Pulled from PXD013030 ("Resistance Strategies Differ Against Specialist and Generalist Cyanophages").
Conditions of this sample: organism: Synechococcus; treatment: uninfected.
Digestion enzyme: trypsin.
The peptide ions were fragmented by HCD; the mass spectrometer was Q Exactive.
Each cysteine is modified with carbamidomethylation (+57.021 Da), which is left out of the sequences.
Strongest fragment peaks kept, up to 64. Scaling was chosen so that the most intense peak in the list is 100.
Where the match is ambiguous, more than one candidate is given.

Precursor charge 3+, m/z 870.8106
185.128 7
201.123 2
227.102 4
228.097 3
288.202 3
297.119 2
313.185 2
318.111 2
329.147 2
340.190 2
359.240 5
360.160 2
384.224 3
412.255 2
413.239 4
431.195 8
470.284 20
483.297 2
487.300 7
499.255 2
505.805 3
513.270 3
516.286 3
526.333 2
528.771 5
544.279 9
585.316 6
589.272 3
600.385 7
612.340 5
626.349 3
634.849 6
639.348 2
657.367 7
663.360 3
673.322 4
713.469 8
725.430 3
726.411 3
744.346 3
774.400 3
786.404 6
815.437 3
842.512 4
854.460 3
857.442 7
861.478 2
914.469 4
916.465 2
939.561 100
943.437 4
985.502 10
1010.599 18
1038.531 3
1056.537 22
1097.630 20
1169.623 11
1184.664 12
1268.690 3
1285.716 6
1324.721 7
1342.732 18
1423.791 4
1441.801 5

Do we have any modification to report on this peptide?
No, there is none to report.

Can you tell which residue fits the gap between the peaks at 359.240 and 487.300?
The spacing comes out at 128.060. That corresponds to glutamine (Q), residue mass 128.059.

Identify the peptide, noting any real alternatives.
{"LAMDLLEAGAALVGTSSAPELLQALR": "99%"}

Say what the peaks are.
{"939.561": "y_8", "1056.537": "b_11", "1097.630": "y_10", "470.284": "y_8^2+", "1010.599": "y_9", "1342.732": "y_13", "1184.664": "y_11", "1169.623": "b_12", "985.502": "b_10", "544.279": "b_5", "713.469": "y_6", "431.195": "b_4", "487.300": "y_4", "600.385": "y_5", "857.442": "b_8", "185.128": "b_2", "657.367": "b_6", "1324.721": "y_13-18", "634.849": "y_12-17^2+", "786.404": "b_7", "1285.716": "y_12", "1441.801": "y_14", "359.240": "y_3", "227.102": "int. PE", "914.469": "b_9", "1423.791": "y_14-18", "842.512": "y_7", "516.286": "a_5", "1268.690": "b_13", "288.202": "y_2", "663.360": "y_13-17^2+", "1038.531": "b_11-18", "505.805": "y_9^2+", "329.147": "int. EAGA", "313.185": "int. LQA", "318.111": "int. AMD", "360.160": "int. MDL", "639.348": "b_6-18"}

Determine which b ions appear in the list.
b2, b4, b5, b6, b7, b8, b9, b10, b11, b12 and b13.

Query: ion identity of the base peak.
The ion y_8 gives the peak at m/z 939.561; it corresponds to the last 8 residues (PELLQALR), charge 1+.